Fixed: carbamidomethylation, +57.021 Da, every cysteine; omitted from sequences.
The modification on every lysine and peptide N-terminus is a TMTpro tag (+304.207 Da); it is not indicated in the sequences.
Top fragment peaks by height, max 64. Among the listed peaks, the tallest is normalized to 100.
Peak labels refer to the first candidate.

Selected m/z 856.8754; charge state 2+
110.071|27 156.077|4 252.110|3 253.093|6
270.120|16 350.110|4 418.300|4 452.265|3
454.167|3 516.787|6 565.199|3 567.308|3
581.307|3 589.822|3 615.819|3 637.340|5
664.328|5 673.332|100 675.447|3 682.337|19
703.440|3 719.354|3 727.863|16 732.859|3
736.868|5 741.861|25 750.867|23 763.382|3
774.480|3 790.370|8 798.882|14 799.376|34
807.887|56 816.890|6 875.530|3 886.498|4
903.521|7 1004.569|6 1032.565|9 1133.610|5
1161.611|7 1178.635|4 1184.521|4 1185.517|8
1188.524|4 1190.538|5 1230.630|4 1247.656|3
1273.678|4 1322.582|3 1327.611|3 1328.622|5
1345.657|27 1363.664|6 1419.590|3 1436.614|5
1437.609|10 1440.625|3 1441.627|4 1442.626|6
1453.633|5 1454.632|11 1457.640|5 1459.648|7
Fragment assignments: 270.120: y2, 418.300: b1, 703.440: b3, 774.480: b4, 903.521: b5, 452.265: b5^2+, 1032.565: b6, 516.787: b6^2+, 1161.611: b7, 581.307: b7^2+, 252.110: y2-H2O, 253.093: y2-NH3, 454.167: y4-H3PO4, 886.498: b5-NH3, 1230.630: b8-H3PO4, 615.819: b8-H3PO4^2+, 1345.657: b9-H3PO4, 673.332: b9-H3PO4^2+, 741.861: b10-H3PO4^2+, 675.447: a3, 875.530: a5, 1004.569: a6, 1133.610: a7, 807.887: parent-H3PO4^2+, 110.071: H immonium
Best hit: LREAEEES[+79.9663]DHN (prob. 0.99)
Mods: phosphorylation on S8; Elemental formula: C60[13C]7H107N18[15N]2O30P; Calculated mass: 1711.7375 Da; Error: -0.7 ppm; Bonds covered: 7 of 10; Protein match: Eukaryotic translation initiation factor 4 gamma 1 (EIF4G1, Q04637); Species: Homo sapiens

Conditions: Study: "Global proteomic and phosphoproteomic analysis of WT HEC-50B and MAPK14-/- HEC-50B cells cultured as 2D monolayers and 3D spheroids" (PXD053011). Source species: Homo sapiens. Recorded for this sample: strain: HEC-50B; material: cells; time: 12 days culture; extract: phosphopeptides (Fe-NTA enrichment); mixed conditions: wild type and MAPK14 knockout, 2D monolayer and 3D spheroid; fraction: 3. Proteins were proteolysed with trypsin. Instrument used: Orbitrap Exploris 480. Fragmentation used: HCD.